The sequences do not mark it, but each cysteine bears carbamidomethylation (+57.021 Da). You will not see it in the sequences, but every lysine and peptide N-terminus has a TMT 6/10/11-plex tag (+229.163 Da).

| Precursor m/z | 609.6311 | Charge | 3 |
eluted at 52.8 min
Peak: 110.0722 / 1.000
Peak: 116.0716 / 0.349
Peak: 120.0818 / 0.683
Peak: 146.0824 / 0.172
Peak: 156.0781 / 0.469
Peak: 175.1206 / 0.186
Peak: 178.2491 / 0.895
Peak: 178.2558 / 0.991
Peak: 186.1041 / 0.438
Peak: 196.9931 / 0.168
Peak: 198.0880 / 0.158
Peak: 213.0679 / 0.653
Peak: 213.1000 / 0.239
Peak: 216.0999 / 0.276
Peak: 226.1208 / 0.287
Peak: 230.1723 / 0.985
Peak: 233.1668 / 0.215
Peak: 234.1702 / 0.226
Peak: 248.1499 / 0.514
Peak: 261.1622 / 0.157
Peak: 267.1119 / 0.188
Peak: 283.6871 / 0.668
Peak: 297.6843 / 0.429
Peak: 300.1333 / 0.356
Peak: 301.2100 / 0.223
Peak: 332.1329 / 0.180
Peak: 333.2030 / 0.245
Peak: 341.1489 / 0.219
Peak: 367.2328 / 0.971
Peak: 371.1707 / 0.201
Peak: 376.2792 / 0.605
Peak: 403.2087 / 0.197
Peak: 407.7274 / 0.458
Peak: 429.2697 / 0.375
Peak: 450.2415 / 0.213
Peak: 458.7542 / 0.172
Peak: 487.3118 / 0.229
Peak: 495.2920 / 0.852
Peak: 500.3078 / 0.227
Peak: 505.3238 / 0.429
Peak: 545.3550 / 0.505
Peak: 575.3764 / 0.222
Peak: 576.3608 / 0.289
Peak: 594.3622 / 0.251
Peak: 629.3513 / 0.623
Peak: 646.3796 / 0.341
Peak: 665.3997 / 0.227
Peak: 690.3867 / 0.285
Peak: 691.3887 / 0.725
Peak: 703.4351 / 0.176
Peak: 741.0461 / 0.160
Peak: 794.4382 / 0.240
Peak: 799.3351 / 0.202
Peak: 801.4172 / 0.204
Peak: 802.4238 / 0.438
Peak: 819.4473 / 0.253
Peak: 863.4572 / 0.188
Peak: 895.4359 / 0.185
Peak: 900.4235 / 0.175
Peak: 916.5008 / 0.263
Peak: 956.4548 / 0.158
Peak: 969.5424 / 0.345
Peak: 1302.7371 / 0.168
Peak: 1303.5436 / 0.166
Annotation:
156.0781 y1
213.1000 y2
300.1333 y3
371.1707 y4
799.3351 y8
367.2328 b1
495.2920 b2
248.1499 b2 2+
594.3622 b3
297.6843 b3 2+
665.3997 b4
333.2030 b4 2+
794.4382 b5
863.4572 b6-H2O
198.0880 internal ASG-H2O
216.0999 internal ASG
110.0722 imm(H)
120.0818 imm(F)
230.1723 intact tag
Hits: {"HQVAESFGNEQASGH": 0.99}
Modified residues: only the fixed ones; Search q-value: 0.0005; Protein's organism: Desulfitobacterium hafniense; Precursor neutral mass: 1825.871 Da; Residues whose order the peaks leave open: S6-F7, G8-Q11

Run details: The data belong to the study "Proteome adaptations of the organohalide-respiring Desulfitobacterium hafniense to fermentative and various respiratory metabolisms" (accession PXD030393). Organism: Desulfitobacterium hafniense DCB-2. Experimental condition: strain: DCB-2; material: cells; extract: OFF-Gel peptide fraction; fraction: 05. Protein cleavage by trypsin. Fragmentation by HCD; spectra measured on Orbitrap Fusion Lumos.